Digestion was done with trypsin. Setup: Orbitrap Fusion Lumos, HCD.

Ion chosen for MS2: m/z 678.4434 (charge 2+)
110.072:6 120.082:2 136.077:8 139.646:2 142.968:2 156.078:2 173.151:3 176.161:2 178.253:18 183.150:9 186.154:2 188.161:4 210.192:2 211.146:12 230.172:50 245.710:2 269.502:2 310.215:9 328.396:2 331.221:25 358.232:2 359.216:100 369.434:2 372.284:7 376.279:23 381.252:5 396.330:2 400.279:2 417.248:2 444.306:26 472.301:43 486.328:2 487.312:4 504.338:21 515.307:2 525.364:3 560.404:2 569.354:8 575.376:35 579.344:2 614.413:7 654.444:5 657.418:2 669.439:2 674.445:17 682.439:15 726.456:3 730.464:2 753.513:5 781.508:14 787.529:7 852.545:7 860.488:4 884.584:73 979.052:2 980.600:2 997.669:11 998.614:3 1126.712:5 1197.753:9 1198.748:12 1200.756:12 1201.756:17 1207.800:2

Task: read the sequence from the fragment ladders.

Since the precursor at m/z 678.4434 has charge 2+, its neutral mass is 1354.872 Da.

y series read C-terminus first; origin at water plus a proton (19.018):
y1 376.279: +357.261 = K(+229.16)
y2 504.338: +128.059 = Q
y3 575.376: +71.038 = A
y4 674.445: +99.069 = V
y5 787.529: +113.084 = L/I
y6 884.584: +97.055 = P
y7 997.669: +113.085 = L/I
From the last y ion to the intact peptide (MH+): 358.21 = E with the terminal +229.16

b series read N-terminus first; origin at a proton (1.007):
b1 359.216: +358.209 = E with the terminal +229.16
b2 472.301: +113.085 = L/I
b3 569.354: +97.053 = P
b4 682.439: +113.085 = L/I
b5 781.508: +99.069 = V
b6 852.545: +71.037 = A
b7 980.600: +128.055 = Q
The gap from the last b ion to the whole peptide (MH+, less water) is 357.27, which corresponds to K(+229.16)

The matched peptide is [TMT6plex]-EIPLVAQK[TMT6plex], calculated mass 1354.859 Da. These steps cannot tell L from I.

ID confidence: confident
Peaks accounted for: 376.279: y1, 504.338: y2, 575.376: y3, 674.445: y4, 787.529: y5, 884.584: y6, 997.669: y7, 359.216: b1, 472.301: b2, 569.354: b3, 682.439: b4, 781.508: b5, 852.545: b6, 980.600: b7, 486.328: y2-H2O, 487.312: y2-NH3, 657.418: y4-NH3, 331.221: a1, 444.306: a2, 654.444: a4, 753.513: a5, 669.439: precursor-H2O²⁺, 183.150: int IP-CO, 211.146: int IP, 310.215: int PLV, 381.252: int PLVA, 230.172: intact tag